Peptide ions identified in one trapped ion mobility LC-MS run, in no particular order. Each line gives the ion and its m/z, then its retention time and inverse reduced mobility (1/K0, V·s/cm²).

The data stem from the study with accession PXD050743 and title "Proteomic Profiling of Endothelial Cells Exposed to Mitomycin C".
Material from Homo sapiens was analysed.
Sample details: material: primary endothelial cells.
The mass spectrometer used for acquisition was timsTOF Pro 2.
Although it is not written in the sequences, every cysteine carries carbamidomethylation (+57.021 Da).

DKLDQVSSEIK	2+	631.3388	16.4	0.919
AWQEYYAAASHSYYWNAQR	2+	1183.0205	37.5	1.309
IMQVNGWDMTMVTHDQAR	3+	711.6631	40.0	0.968
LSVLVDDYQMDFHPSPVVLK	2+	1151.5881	52.9	1.299
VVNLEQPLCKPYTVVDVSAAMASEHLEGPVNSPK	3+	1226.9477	52.1	1.356
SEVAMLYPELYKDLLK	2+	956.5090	56.1	1.190
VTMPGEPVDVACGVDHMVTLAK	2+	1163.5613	49.5	1.351
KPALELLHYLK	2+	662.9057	34.9	0.998
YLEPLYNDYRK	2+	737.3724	23.2	1.013
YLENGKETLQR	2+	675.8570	10.1	0.998
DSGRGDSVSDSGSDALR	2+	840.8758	9.5	1.020
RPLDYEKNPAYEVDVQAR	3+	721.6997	21.5	0.883
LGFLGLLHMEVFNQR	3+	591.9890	60.5	0.869
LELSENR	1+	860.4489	9.1	1.047
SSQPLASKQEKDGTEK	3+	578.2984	5.9	0.841
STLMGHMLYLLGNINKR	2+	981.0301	54.7	1.251
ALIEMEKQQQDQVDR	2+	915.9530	17.2	1.115
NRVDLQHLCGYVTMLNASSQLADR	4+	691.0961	49.3	0.954
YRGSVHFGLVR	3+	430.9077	18.3	0.779
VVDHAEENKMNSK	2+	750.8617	5.8	0.990
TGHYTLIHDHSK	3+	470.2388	7.3	0.768
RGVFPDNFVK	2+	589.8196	27.8	0.892
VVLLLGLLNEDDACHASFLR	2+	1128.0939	60.7	1.284
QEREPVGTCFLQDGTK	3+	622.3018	22.4	0.828
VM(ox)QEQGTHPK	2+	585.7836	4.2	0.885
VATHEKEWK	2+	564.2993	6.1	0.907
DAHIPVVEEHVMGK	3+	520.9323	23.3	0.811
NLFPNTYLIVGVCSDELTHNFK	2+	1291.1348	57.8	1.332
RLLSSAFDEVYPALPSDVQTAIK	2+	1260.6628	53.1	1.344
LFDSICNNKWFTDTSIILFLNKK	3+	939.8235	60.5	1.148
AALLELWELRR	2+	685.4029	49.5	1.003
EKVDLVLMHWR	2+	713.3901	37.1	1.024
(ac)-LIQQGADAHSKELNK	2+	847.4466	21.9	1.085
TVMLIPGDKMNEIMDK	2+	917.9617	41.2	1.134
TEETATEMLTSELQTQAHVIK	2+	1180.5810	47.6	1.386
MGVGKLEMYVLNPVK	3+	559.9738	45.7	0.831
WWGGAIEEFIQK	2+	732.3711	56.2	0.979
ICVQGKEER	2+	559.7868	6.7	0.933
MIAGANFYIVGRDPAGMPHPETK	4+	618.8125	38.0	0.905
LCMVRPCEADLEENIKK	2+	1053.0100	25.4	1.166
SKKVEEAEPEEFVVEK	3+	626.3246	17.8	0.822
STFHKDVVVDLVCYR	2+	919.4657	31.8	1.128
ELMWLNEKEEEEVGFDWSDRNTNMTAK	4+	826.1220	49.0	0.993
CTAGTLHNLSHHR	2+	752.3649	6.9	1.046
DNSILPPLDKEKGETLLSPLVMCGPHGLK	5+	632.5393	53.0	0.909
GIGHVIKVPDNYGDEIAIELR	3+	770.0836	43.9	0.937
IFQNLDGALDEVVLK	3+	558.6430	55.3	0.842
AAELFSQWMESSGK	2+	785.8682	45.8	1.023
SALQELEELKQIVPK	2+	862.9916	52.6	1.152
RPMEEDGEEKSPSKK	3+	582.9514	5.5	0.845
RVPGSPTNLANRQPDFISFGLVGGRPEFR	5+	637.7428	46.8	0.916
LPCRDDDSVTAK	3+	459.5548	8.3	0.732
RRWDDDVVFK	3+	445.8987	20.0	0.723
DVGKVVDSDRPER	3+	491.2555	9.0	0.820